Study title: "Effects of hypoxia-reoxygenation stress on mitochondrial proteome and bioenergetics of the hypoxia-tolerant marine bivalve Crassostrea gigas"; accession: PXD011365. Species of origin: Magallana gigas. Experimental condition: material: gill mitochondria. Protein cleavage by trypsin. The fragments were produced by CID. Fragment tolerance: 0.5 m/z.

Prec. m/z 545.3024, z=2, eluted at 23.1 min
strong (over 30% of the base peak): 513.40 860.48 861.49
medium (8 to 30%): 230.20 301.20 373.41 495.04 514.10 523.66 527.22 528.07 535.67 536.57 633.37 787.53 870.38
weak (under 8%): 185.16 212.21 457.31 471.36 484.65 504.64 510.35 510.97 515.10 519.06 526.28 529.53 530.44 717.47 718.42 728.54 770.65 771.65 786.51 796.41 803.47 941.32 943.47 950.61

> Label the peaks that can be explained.
633.37 y5, 803.47 y7 +GI, 860.48 y8 +G, 495.04 y9^2 +K, 230.20 b2 +TK, 457.31 b5 +GGI, 717.47 b7 +M(ox)L, 943.47 b9 +PE, 728.54 y6-18, 212.21 b2-18, 796.41 b8-18, 536.57 prec-18^2, 861.49 y8+i

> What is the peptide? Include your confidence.
TKGGIM(ox)LPEK
Probability: 0.99
Other candidates: none

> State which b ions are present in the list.
b2, b5, b7 and b9.

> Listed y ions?
y5, y7, y8 and y9.